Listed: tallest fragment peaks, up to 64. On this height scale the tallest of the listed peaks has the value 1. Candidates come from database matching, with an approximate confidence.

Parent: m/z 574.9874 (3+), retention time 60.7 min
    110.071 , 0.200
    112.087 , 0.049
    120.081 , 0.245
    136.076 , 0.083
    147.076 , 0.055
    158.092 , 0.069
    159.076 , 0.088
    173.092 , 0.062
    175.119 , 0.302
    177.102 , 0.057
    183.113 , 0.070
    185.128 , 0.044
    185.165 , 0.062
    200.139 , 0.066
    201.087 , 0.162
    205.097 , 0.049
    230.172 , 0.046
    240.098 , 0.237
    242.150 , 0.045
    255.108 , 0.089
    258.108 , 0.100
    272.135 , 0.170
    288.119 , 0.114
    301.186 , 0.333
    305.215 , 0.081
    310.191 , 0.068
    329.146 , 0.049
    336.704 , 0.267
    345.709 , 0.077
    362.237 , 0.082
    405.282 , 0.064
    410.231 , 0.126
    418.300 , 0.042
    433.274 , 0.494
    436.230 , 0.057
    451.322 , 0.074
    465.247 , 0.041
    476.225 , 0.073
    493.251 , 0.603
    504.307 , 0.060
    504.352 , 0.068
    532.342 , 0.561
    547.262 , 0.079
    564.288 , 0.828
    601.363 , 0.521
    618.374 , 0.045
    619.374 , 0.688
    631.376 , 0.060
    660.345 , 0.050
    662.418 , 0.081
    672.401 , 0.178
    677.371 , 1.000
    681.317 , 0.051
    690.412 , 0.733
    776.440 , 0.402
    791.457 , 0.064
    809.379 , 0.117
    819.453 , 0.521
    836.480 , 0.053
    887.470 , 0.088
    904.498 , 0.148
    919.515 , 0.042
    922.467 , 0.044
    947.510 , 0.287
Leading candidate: [TMTpro]-GAVSAEQVIAGFNR
Conf.: 99%
Modifications: a TMTpro tag on the N-terminus
Formula: C69[13C]7H124N20[15N]2O23
Precursor mass error: +1.1 ppm
Cleavages seen: 12 of 13
Species: Homo sapiens
Neutral mass: 1721.940 Da
Order taken from the database: F12-N13
Peaks accounted for: 677.371 y6+ | 564.288 y5+ | 690.412 b5+ | 619.374 b4+ | 493.251 y4+ | 532.342 b3+ | 601.363 b4-H2O+ | 819.453 b6+ | 433.274 b2+ | 776.440 y7+ | 175.119 y1+ | 947.510 b7+ | 120.081 F immonium | 240.098 internal EQ-H2O | 672.401 b5-H2O+ | 272.135 y2-NH3+ | 201.087 internal AE | 904.498 y8+ | 288.119 internal SAE | 258.108 internal EQ | 887.470 y8-NH3+ | 159.076 internal SA | 362.237 b1+ | 305.215 cleaved tag | 662.418 a5+ | 547.262 y5-NH3+ | 476.225 y4-NH3+ | 158.092 y1-NH3+ | 504.352 a3+ | 405.282 a2+ | 791.457 a6+ | 173.092 internal AE-CO | 436.230 y3+ | 177.102 internal GF-CO | 660.345 y6-NH3+ | 112.087 R-NH3 immonium | 205.097 internal GF | 329.146 internal AEQ | 242.150 internal IAG | 185.128 internal IA | 919.515 a7+

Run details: The sample under study is from Homo sapiens. The peptides result from digestion with trypsin. Fragmentation: HCD.